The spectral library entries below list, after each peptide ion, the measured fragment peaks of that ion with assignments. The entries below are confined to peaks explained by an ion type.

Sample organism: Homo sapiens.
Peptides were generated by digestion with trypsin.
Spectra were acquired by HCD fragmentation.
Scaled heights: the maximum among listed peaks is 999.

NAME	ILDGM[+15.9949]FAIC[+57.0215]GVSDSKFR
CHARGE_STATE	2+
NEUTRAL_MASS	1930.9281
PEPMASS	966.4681
120.081   169 imm F, 133.043   134 imm C(cam), 199.180   150 a(2), 227.177   108 b(2), 537.314   217 y(4), 739.370   398 y(6), 763.875   181 y(14)-CH4SO++, 795.861   150 y(14)++, 796.365   163 y(14)++ isotope, 838.438   156 y(7)
895.456   419 y(8), 1055.492   999 y(9), 1168.578   676 y(10), 1239.605   351 y(11)
//
Chance of being right: 99%